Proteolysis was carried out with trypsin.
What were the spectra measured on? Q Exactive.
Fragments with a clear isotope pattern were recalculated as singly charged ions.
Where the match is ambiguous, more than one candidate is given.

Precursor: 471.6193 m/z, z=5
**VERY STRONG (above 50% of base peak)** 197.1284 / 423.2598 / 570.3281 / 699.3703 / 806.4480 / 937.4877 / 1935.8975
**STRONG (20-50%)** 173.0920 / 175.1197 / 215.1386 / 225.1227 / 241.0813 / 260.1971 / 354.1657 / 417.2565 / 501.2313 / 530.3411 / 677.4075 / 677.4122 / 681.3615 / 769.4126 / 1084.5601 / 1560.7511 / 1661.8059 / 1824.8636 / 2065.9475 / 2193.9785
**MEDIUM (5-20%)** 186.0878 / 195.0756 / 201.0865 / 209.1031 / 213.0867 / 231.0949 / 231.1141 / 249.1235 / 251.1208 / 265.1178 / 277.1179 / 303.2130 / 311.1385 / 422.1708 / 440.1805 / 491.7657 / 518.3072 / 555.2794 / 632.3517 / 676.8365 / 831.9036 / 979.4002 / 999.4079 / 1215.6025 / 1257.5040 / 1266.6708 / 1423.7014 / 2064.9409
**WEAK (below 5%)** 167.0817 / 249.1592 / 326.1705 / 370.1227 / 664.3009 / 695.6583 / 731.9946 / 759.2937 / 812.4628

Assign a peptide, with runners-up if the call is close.
AAEEEYTHAHMFMEFLNKR
Est. probability: 0.99
Next best: -

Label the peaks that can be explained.
175.1197 (y1+) | 303.2130 (y2+) | 417.2565 (y3+) | 530.3411 (y4+) | 676.8365 (y10++) | 677.4075 (y5+) | 806.4480 (y6+) | 937.4877 (y7+) | 1084.5601 (y8+) | 1215.6025 (y9+) | 1423.7014 (y11+) | 1560.7511 (y12+) | 1661.8059 (y13+) | 1824.8636 (y14+) | 1935.8975 (y15-H2O+) | 2064.9409 (y16-H2O+) | 2065.9475 (y16-NH3+) | 2193.9785 (y17-H2O+)

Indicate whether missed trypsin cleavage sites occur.
Total missed: 1 (after K18).